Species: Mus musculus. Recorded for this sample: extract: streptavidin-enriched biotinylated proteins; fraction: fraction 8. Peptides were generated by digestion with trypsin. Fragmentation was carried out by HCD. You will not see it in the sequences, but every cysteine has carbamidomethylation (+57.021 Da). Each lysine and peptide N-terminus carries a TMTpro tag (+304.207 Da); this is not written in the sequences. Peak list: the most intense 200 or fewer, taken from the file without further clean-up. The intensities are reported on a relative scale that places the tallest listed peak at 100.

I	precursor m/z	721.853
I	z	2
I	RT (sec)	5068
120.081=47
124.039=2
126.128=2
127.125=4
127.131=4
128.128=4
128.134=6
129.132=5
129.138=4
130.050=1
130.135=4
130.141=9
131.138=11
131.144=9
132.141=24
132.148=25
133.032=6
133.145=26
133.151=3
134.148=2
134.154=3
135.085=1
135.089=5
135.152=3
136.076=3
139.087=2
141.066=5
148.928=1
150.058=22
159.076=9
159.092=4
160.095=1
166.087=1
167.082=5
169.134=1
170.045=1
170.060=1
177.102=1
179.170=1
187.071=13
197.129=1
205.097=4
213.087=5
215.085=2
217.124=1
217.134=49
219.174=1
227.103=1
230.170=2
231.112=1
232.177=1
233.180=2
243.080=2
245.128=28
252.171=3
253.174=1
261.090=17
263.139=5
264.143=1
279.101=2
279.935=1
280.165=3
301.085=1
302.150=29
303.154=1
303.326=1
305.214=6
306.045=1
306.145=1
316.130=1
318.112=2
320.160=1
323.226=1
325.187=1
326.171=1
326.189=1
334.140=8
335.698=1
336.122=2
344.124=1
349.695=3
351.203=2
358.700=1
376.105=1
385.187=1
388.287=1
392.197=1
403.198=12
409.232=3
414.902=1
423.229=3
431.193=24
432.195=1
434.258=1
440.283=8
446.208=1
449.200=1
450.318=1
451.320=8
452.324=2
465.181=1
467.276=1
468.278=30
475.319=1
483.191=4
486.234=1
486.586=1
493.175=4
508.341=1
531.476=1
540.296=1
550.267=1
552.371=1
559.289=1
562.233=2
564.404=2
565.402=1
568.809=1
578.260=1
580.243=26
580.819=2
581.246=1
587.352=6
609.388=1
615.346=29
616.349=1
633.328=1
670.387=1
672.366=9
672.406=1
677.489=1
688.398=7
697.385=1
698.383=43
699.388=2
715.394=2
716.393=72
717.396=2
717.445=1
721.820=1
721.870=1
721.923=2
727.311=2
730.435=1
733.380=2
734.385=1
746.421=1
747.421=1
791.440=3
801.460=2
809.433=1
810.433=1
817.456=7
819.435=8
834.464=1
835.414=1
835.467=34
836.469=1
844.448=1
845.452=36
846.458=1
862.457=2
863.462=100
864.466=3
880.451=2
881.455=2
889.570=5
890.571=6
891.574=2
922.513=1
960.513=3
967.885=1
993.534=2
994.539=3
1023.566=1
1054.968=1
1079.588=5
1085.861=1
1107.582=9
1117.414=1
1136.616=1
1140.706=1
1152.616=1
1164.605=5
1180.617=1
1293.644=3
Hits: {"YFTFPFGEM": "99%"}
Modified residues: only the fixed ones; Theoretical neutral mass: 1441.6913 Da; Matched intensity: 80%; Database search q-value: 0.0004; Source protein: Glycogen debranching enzyme (Agl, F8VPN4); Protein's organism: Mus musculus; Stretches of unproven order: none
Fragment annotation:
b4	863.46
b3	716.39
internal FP-CO	217.13
imm F	120.08
b3-H2O	698.38
b4-H2O	845.45
a4	835.47
b1	468.28
b2	615.35
internal PFG	302.15
internal FP	245.13
y5	580.24
reporter ion	133.15
reporter ion	132.15
reporter ion	132.14
internal PFGE	431.19
y1	150.06
y2-H2O	261.09
internal GE	187.07
reporter ion	131.14
b6	1107.58
internal GE-CO	159.08
reporter ion	130.14
reporter ion	131.14
internal FGE	334.14
a1	440.28
a3	688.40
a2	587.35
reporter ion	128.13
cleaved tag	305.21
a6	1079.59
b7	1164.61
reporter ion	129.13
reporter ion	127.13
reporter ion	128.13
y4	483.19
reporter ion	130.14
reporter ion	127.13
internal FG	205.10
reporter ion	129.14
reporter ion	135.15
b4 M+1	864.47
imm Y	136.08
reporter ion	133.15
b5	960.51
b8	1293.64
reporter ion	134.15
reporter ion	134.15
y6	727.31
y2	279.10
y3-H2O	318.11
b3 M+1	717.40
b3-H2O M+1	699.39
y3	336.12
reporter ion	126.13
y5-H2O	562.23
a7	1136.62
b4-H2O M+1	846.46
internal FG-CO	177.10
y5 M+1	581.25
internal PFGE M+1	432.20
a4 M+1	836.47
internal FPF	392.20
y4-H2O	465.18
internal PFG M+1	303.15
b2 M+1	616.35
internal FGE-H2O	316.13